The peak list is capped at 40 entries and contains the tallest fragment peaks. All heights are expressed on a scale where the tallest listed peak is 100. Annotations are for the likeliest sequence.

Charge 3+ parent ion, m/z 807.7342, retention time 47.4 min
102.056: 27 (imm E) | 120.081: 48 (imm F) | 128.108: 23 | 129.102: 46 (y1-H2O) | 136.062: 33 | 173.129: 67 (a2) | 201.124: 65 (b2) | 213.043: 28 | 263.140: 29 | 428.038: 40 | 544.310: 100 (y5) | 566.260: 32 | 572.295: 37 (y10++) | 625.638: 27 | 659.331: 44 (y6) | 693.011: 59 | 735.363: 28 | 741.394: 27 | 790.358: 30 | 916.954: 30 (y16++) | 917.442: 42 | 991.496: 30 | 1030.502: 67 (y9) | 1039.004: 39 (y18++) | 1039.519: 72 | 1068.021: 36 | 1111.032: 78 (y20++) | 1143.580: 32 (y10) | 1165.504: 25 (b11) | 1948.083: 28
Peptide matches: {"VTSGPFENFEGIIEEIDPDKGK": 0.90}
Elemental formula: C108H165N25O38; Precursor mass error: +2.5 ppm; Intensity explained: 55%; Bonds covered: 8 of 21; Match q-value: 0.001; Order taken from the database: V1-T2, S3-G4, P5-F6, E7-G11, E14-I16, P18-K22

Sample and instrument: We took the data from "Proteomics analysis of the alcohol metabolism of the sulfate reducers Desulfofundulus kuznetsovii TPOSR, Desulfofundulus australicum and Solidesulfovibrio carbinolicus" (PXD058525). Recorded for this sample: organism: Desulfofundulus kuznetsovii; strain: TPOSR; material: cells; genotype: wild type; treatment: electron donor: butanol; dose: 5 mM; medium: sulfate basal medium with cobalt and vitamin B12; time: mid-exponential phase; setting: 55 °C. Protease: trypsin. Instrument used: Orbitrap Exploris 480. Fragmentation used: HCD.